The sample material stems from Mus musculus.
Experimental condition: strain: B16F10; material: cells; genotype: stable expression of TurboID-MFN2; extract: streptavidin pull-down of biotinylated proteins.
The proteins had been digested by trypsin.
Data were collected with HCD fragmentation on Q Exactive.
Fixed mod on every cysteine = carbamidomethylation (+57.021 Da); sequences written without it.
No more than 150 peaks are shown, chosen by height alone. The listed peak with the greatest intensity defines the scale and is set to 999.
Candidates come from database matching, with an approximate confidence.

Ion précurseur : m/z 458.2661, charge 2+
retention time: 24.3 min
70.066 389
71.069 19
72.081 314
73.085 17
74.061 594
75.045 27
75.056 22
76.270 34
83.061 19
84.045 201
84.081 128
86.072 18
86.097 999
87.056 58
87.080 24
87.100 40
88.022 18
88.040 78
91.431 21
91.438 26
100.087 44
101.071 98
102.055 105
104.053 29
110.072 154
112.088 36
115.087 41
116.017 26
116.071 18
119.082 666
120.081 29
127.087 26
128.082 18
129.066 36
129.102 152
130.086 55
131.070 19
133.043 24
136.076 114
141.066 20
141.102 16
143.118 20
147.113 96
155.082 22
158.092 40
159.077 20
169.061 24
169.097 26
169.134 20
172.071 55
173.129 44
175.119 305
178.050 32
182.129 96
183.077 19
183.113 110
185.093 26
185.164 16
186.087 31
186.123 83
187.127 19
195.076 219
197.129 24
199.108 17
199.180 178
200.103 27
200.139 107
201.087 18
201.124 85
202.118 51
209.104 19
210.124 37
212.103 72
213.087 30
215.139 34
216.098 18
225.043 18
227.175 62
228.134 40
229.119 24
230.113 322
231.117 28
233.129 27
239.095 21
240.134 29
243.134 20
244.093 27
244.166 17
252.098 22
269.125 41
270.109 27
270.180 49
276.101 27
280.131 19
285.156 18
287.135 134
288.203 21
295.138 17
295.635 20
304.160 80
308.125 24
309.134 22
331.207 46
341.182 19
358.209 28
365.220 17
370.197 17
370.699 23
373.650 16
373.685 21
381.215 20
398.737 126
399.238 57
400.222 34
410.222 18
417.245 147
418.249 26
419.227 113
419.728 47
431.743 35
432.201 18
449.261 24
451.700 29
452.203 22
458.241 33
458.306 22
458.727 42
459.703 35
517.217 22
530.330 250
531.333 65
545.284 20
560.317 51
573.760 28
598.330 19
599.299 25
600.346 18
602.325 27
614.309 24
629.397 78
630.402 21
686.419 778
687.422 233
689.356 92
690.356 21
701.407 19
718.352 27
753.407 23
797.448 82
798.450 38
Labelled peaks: 86.097 is Imm-L/I | 686.419 is y6 | 74.061 is a1 | 230.113 is b2 | 72.081 is Imm-V | 175.119 is y1 | 530.330 is y4 | 687.422 is y6 iso1 | 84.045 is Imm-E-H2O | 199.180 is int(LL-CO) | 417.245 is y3 | 287.135 is b3 | 398.737 is y7-H2O^2 | 102.055 is Imm-E | 101.071 is Imm-Q | 797.448 is y7-NH3 | 304.160 is y2 | 629.397 is y5 | 212.103 is b2-H2O | 531.333 is y4 iso1 | 227.175 is int(LL) | 399.238 is y7-H2O^2 iso1 | 202.118 is a2 | 270.180 is int(GVL) | 269.125 is b3-H2O | 87.100 is Imm-L/I iso1 | 158.092 is y1-NH3 | 798.450 is y7-NH3 iso1 | 112.088 is Imm-R-NH3 | 400.222 is y3-NH3 | 215.139 is int(LE-CO) | 186.087 is int(QG) | 213.087 is b2-NH3 | 231.117 is b2 iso1 | 270.109 is b3-NH3 | 418.249 is y3 iso1 | 449.261 is prec-H2O^2 | 630.402 is y5 iso1 | 243.134 is int(LE) | 285.156 is int(QGV) | 73.085 is Imm-V iso1
Possible peptides:
1. TQGVLLER (prob. 0.99)
Molecular formula: C39H70N12O13
Monoisotopic mass: 914.5185 Da
Intensity explained: 54%
Bonds covered: 6 of 7
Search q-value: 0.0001
From protein: Probable ATP-dependent RNA helicase DDX52 (Ddx52, Q8K301)
Position in protein: 74-81
Organism: Mus musculus
Order not fixed by the main ion series: T1-Q2